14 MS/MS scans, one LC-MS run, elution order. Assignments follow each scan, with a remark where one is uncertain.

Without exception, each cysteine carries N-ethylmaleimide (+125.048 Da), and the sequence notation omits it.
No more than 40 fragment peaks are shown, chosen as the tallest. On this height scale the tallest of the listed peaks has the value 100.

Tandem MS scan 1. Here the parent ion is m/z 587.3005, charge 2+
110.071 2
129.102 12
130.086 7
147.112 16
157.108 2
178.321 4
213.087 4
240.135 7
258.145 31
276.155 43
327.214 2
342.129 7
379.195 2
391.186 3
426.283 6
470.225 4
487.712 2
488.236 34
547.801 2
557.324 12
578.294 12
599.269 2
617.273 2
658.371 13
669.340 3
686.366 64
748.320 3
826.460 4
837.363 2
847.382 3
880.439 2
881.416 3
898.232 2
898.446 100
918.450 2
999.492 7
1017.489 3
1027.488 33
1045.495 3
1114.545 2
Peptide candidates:
* RAVVMEPDEK	0.99
Observed mass: 1172.586 Da | Residues the ladder does not order: A2-V3
Fragment annotation: y1-H2O (129.102), y1-NH3 (130.086), y1 (147.112), int. PD (213.087), y2-H2O (258.145), y2 (276.155), b3 (327.214), int. EPD (342.129), y3 (391.186), b4 (426.283), y4-H2O (470.225), y4 (488.236), b5 (557.324), precursor-H2O++ (578.294), y5-H2O (599.269), y5 (617.273), a6 (658.371), b6-NH3 (669.340), b6 (686.366), y6 (748.320), y7 (847.382), b8-H2O (880.439), b8-NH3 (881.416), b8 (898.446), y9-H2O (999.492), y9 (1017.489), b9 (1027.488)

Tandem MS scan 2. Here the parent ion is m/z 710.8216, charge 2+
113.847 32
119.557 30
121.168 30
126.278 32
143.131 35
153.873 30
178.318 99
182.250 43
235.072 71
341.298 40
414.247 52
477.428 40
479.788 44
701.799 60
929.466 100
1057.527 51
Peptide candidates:
* M(+15.99)SEQSEALDAPAR	0.90
Observed mass: 1419.629 Da | Residues the ladder does not order: M1-S2, S5-D9, A10-R13
Fragment annotation: b2 (235.072), y4 (414.247), y9 (929.466), y10 (1057.527)

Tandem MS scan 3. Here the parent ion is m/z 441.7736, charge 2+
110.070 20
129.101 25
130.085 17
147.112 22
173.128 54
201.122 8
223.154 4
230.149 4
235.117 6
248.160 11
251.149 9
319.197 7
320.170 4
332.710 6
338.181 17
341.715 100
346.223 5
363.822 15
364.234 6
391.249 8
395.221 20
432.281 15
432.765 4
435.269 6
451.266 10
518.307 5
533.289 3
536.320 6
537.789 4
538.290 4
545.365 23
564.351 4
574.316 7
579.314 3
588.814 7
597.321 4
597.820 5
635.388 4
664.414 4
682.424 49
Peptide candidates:
* TVHLIATK	0.99
Observed mass: 881.533 Da | Residues the ladder does not order: none
Fragment annotation: Imm-H (110.070), y1-H2O (129.101), y1-NH3 (130.085), y1 (147.112), a2 (173.128), b2 (201.122), int. HL-CO (223.154), y2-H2O (230.149), y2 (248.160), int. HL (251.149), y3 (319.197), b3-H2O (320.170), y6-H2O++ (332.710), b3 (338.181), y6++ (341.715), int. HLI (364.234), y7++ (391.249), y4 (432.281), precursor-H2O++ (432.765), int. HLIA (435.269), b4 (451.266), y5 (545.365), b5 (564.351), b6 (635.388), y6-H2O (664.414), y6 (682.424)

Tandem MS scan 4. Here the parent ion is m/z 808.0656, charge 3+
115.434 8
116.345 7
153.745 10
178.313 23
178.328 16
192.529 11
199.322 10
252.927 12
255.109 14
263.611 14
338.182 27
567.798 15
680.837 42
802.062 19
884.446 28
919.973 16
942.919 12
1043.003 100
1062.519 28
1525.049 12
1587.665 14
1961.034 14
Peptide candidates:
* (-17.03)-QAQQQAPSRRPEPAAPATSEYR	0.60
* none of these	0.40
Observed mass: 2421.175 Da
Fragment annotation: y2 (338.182), b12++ (680.837), precursor-H2O+++ (802.062), b17++ (884.446), b20++ (1043.003), y10 (1062.519)

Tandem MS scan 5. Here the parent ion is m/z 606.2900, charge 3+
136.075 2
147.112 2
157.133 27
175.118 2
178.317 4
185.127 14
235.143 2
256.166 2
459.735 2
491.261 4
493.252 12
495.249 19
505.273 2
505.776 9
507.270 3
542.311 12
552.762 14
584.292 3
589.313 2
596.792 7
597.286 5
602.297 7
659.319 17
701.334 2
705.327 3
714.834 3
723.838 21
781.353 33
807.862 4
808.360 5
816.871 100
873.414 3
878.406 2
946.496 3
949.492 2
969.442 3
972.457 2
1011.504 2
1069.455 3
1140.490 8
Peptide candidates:
* ALADENVDAGRPDGFNR	0.99
Observed mass: 1815.848 Da | Residues the ladder does not order: G10-R11, P12-D13, G14-N16
Fragment annotation: a2 (157.133), y1 (175.118), b2 (185.127), b3 (256.166), y8++ (459.735), y4 (493.252), y9++ (495.249), y10++ (552.762), y11++ (602.297), y12++ (659.319), y6 (705.327), y13-H2O++ (714.834), y13++ (723.838), y14++ (781.353), y15-H2O++ (807.862), y15-NH3++ (808.360), y15++ (816.871), y16++ (873.414), y9-NH3 (972.457)

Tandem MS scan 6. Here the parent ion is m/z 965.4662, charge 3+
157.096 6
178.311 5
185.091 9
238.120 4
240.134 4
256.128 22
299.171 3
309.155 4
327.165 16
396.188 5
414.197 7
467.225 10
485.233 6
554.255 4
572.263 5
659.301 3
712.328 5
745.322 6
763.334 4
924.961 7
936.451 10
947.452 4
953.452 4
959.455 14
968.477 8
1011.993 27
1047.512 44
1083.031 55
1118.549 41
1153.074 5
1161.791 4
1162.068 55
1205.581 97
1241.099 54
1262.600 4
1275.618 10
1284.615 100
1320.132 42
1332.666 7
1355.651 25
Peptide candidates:
* SPAASASSAAASSSSSVRPSTPGAFSTNTPR	0.90
Species: Rhodotorula toruloides | Observed mass: 2893.377 Da | Residues the ladder does not order: S14-T21, P22-R31
Fragment annotation: a2 (157.096), b2 (185.091), b3-H2O (238.120), int. PAA (240.134), b3 (256.128), a4 (299.171), b4-H2O (309.155), b4 (327.165), b5-H2O (396.188), b5 (414.197), b6-H2O (467.225), b6 (485.233), b7-H2O (554.255), b7 (572.263), b8 (659.301), b9-H2O (712.328), y18++ (924.961), y30+++ (936.451), y19++ (968.477), y20++ (1011.993), y10 (1047.512), y22++ (1083.031), y23++ (1118.549), y24++ (1162.068), y25++ (1205.581), y26++ (1241.099), y27-H2O++ (1275.618), y27++ (1284.615), y28++ (1320.132), y29++ (1355.651)

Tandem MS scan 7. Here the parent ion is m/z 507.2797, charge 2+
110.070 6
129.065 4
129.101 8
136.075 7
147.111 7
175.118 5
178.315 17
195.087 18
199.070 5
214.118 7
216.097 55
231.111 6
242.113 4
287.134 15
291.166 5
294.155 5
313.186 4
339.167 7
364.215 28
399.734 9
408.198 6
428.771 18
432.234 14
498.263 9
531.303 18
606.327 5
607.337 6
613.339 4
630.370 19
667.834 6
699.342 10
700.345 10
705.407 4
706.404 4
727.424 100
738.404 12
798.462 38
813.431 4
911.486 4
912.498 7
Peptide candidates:
* TNAPVVWAR	0.99
Observed mass: 1012.545 Da | Residues the ladder does not order: W7-A8
Fragment annotation: y1 (175.118), b2-NH3 (199.070), b2 (216.097), b3 (287.134), y6++ (364.215), y7++ (399.734), y3 (432.234), y4 (531.303), y5-NH3 (613.339), y5 (630.370), y6 (727.424), y7 (798.462), y8 (912.498)

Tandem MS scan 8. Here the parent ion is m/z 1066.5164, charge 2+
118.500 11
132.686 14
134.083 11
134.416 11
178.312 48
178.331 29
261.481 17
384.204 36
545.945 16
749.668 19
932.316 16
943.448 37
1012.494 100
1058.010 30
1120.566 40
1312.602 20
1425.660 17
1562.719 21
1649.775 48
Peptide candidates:
* FVHVSHLNADPNSASAFYR	0.90
Observed mass: 2131.018 Da | Residues the ladder does not order: F1-V2, N8-D10, P11-R19
Fragment annotation: b3 (384.204), y17++ (943.448), y9 (1012.494), precursor-NH3++ (1058.010), b10 (1120.566), y12 (1312.602), y13 (1425.660), y14 (1562.719), y15 (1649.775)

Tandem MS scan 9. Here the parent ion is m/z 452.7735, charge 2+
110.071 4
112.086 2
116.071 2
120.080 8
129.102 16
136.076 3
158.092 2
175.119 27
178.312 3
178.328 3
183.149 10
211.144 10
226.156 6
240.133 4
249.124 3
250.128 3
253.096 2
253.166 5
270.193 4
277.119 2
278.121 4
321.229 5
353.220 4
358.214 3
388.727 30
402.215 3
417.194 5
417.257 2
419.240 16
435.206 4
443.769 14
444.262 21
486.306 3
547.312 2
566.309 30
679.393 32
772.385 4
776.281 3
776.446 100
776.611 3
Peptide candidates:
* KPLFPFR	0.99
Observed mass: 903.532 Da | Residues the ladder does not order: P5-F6
Fragment annotation: Imm-R-NH3 (112.086), Imm-F (120.080), y1-NH3 (158.092), y1 (175.119), int. PL-CO (183.149), int. PL (211.144), b2 (226.156), b3-H2O (321.229), int. PLF (358.214), y6++ (388.727), y3-NH3 (402.215), y3 (419.240), precursor-H2O++ (443.769), precursor-NH3++ (444.262), b4 (486.306), y4 (566.309), y5 (679.393), y6 (776.446)

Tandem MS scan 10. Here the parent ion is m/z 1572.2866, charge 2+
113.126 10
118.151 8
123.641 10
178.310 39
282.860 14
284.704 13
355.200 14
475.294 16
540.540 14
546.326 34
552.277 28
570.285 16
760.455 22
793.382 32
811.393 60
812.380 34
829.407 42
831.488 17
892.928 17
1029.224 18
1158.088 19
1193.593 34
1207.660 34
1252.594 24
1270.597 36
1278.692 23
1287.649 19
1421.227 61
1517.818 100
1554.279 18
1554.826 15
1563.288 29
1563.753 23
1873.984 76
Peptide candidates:
* SNTPAVSTAPADSAPSTAPAAASTSTATLAQSIK	0.90
Species: Rhodotorula toruloides | Observed mass: 3142.559 Da | Residues the ladder does not order: S1-T3, P4-V6, S7-T8, P10-A14, P15-A18, P19-A21, S23-T26, T28-L29, Q31-K34
Fragment annotation: int. PAVS (355.200), y4 (475.294), y5 (546.326), b6-H2O (552.277), b6 (570.285), y7 (760.455), b9-H2O (811.393), b9-NH3 (812.380), b9 (829.407), y8 (831.488), y25++ (1158.088), y26++ (1193.593), y12 (1207.660), b14-H2O (1252.594), b14 (1270.597), y13 (1278.692), y28++ (1287.649), y31++ (1421.227), y16 (1517.818), precursor-H2O++ (1563.288), precursor-NH3++ (1563.753), y20 (1873.984)

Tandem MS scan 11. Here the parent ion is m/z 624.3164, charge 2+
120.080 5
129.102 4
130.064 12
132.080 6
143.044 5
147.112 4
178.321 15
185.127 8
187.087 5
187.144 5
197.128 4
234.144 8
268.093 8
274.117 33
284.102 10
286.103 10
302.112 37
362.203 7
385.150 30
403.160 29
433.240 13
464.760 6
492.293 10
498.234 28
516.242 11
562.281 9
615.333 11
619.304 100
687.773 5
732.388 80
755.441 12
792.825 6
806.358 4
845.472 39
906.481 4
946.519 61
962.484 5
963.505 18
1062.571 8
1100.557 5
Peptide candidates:
* DWTLIGEAQSK	0.99
Observed mass: 1246.618 Da | Residues the ladder does not order: D1-W2
Fragment annotation: y1-H2O (129.102), y1 (147.112), y2 (234.144), a2 (274.117), b2-H2O (284.102), b2 (302.112), y3 (362.203), b3-H2O (385.150), b3 (403.160), y4 (433.240), y9-H2O++ (464.760), b4-H2O (498.234), b4 (516.242), y5 (562.281), y6 (619.304), y7 (732.388), y8 (845.472), y9 (946.519)

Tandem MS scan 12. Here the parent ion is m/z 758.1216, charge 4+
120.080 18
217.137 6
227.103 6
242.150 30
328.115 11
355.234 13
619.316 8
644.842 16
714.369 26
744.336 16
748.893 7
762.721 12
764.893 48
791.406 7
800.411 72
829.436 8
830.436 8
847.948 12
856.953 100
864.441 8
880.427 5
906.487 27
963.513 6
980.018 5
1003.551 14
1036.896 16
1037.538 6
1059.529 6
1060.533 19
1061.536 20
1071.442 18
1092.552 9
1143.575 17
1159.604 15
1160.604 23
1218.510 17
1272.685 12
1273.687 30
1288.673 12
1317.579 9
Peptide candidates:
* MLQQDQPDDFVLATGETHPVREFVEK	0.90
Observed mass: 3028.457 Da | Residues the ladder does not order: M1-Q6, P7-D8, G15-H18, P19-K26
Fragment annotation: Imm-F (120.080), a2 (217.137), int. LQ (242.150), int. PDD (328.115), y12++ (714.369), b6 (744.336), y20+++ (762.721), y13++ (764.893), y14-H2O++ (791.406), y14++ (800.411), y15-H2O++ (847.948), y15++ (856.953), y17++ (980.018), y8 (1003.551), y18++ (1037.538), b9 (1071.442), y20++ (1143.575), b10 (1218.510), b11 (1317.579)

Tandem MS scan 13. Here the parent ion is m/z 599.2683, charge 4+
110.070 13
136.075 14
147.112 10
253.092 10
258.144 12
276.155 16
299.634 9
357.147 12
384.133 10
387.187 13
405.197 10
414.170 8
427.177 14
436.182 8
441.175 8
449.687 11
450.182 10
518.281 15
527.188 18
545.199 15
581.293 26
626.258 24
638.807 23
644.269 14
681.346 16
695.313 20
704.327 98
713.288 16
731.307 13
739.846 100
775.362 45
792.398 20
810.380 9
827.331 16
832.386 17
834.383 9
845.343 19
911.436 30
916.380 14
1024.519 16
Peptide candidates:
* EYHDVSNAAMDHLTEYLEEK	0.99
Species: Rhodotorula toruloides | Observed mass: 2393.044 Da | Residues the ladder does not order: E1-D4
Fragment annotation: Imm-H (110.070), Imm-Y (136.075), y1 (147.112), int. HD (253.092), y2-H2O (258.144), y2 (276.155), b6-H2O++ (357.147), int. MDH (384.133), y3-H2O (387.187), y3 (405.197), b7-H2O++ (414.170), b8-H2O++ (449.687), b8-NH3++ (450.182), y4 (518.281), b4-H2O (527.188), b4 (545.199), y9++ (581.293), y10++ (638.807), b5 (644.269), y5 (681.346), y11++ (704.327), b6-H2O (713.288), y12++ (739.846), y13++ (775.362), y6 (810.380), b7-H2O (827.331), y14++ (832.386), b7 (845.343), y7 (911.436), b8 (916.380), y8 (1024.519)

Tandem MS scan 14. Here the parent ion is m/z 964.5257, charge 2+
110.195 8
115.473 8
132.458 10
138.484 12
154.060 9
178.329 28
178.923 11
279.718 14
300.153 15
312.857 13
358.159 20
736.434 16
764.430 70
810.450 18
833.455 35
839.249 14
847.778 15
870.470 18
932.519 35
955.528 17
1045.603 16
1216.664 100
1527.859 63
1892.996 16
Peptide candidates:
* LGETPTLGNLVTQSASLAR	0.90
Observed mass: 1927.037 Da | Residues the ladder does not order: L1-E3, P5-L7, G8-N9, T12-R19
Fragment annotation: b3 (300.153), y15++ (764.430), y8 (833.455), y17-H2O++ (870.470), y9 (932.519), precursor-H2O++ (955.528), y10 (1045.603), y12 (1216.664), y15 (1527.859)

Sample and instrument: Species listed for the study: Yarrowia lipolytica and Rhodotorula toruloides. Sample details: strain: IFO0880; material: cells; method: label-free data-dependent acquisition, Orbitrap Fusion Lumos. For digestion, trypsin was used. Peptides were fragmented with HCD.